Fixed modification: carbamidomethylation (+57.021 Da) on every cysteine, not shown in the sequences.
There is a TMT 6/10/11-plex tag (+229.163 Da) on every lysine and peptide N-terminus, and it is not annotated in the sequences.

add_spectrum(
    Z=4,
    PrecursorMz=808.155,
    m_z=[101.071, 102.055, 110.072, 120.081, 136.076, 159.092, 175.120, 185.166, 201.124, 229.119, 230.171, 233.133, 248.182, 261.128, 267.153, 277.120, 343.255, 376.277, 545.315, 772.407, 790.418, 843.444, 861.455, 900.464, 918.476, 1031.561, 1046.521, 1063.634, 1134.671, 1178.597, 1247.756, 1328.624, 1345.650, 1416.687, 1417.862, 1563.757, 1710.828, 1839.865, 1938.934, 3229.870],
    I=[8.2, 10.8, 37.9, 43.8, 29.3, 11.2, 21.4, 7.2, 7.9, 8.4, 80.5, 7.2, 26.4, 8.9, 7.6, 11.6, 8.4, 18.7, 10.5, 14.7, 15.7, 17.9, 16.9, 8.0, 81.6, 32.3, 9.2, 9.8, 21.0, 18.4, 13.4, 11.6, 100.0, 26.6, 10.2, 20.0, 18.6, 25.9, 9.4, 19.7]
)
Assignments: 175.120 y1; 1046.521 y6; 1345.650 y8; 1416.687 y9; 1563.757 y10; 1710.828 y11; 1839.865 y12; 1938.934 y13; 343.255 b1; 545.315 b3; 790.418 b6; 861.455 b7; 918.476 b8; 1031.561 b9; 1178.597 b10; 1328.624 y8-NH3; 772.407 b6-H2O; 843.444 b7-H2O; 900.464 b8-H2O; 201.124 int VE-CO; 229.119 int VE; 233.133 int LM[+15.9949]-CO; 261.128 int LM[+15.9949]; 277.120 int EF; 102.055 imm. E; 110.072 imm. H; 120.081 imm. F; 159.092 imm. W; 230.171 intact tag
Candidate: ISDTGSAGLM[+15.9949]LVEFFAPW[+15.9949]CGHCKR 40%; alternatively ISDTGSAGLM[+15.9949]LVEFFAP[+15.9949]WCGHCKR 30%
Same sequence; the site is what is uncertain.
Measured neutral mass: 3228.591 Da

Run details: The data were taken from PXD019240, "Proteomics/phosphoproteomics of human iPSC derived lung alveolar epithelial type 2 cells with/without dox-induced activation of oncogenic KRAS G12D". Sample origin: Homo sapiens. The sample: strain: iPSC line with NKX2-1 GFP and SFTPC tdTomato reporters; material: iPSC-derived alveolar epithelial type 2 cells; genotype: doxycycline-inducible KRAS G12D in AAVS1; extract: whole proteome; tmt mix: doxycycline vs vehicle. Proteolysis: trypsin. Instrument of acquisition: Q Exactive HF-X. Peaks come from MaxQuant's processed lists, in which most multiply charged fragments are given as 1+.